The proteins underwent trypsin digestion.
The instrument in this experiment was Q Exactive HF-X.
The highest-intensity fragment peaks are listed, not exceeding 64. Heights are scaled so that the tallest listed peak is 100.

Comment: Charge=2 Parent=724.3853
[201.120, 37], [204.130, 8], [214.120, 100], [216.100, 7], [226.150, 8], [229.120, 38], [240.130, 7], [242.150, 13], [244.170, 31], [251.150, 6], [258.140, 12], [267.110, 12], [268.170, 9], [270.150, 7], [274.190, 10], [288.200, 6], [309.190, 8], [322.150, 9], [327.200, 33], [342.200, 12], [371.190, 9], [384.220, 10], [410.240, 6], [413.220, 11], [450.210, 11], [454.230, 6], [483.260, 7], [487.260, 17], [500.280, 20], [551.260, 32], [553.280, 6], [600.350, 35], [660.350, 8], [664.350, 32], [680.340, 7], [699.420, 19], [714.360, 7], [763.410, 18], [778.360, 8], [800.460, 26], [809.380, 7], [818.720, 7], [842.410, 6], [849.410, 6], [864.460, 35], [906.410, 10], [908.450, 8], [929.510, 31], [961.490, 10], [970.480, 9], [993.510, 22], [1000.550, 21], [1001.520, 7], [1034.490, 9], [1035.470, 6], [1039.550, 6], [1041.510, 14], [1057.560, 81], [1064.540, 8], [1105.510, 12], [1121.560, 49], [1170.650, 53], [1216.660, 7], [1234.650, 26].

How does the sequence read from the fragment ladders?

A neutral mass of 1446.756 Da follows from the precursor at m/z 724.3853 with charge 2+.

y series (read from the C-terminus; start 19.018, water plus a proton):
y2 322.150: +303.132 = possibly M(+15.99) + R (order not shown)
y3 450.210: +128.060 = Q
y4 551.260: +101.050 = T
y5 664.350: +113.090 = L/I
y6 763.410: +99.060 = V
y7 864.460: +101.050 = T
y8 993.510: +129.050 = E
y9 1064.540: +71.030 = A
y10 1121.560: +57.020 = G
y11 1234.650: +113.090 = L/I
The whole peptide (MH+) lies 213.11 above the last y ion, matching possibly G + R, or N + V (order not shown)

Series: b; read from: N-terminus; start: a proton (1.007):
b2 214.120: +213.113 = possibly G + R, or N + V (order not shown)
b3 327.200: +113.080 = L/I
b4 384.220: +57.020 = G

Putting the steps together: <gap 213.113>LGAETVLTQ<gap 303.132>. This is not a full sequence. Each L may be isoleucine.

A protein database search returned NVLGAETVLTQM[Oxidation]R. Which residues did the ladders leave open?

Gap 213.113 -> NV (213.111)
Gap 303.132 -> M[Oxidation]R (303.137)
The peptide's calculated mass is 1446.750 Da.

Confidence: secure, 99%
Fragment ions: 322.15 [y2], 450.21 [y3], 551.26 [y4], 664.35 [y5], 763.41 [y6], 864.46 [y7], 993.51 [y8], 1064.54 [y9], 1121.56 [y10], 1234.65 [y11], 214.12 [b2], 327.20 [b3], 384.22 [b4], 487.26 [y4-CH4SO], 600.35 [y5-CH4SO], 800.46 [y7-CH4SO], 929.51 [y8-CH4SO], 1057.56 [y10-CH4SO], 1170.65 [y11-CH4SO], 309.19 [b3-H2O], 242.15 [int LGA], 371.19 [int LGAE]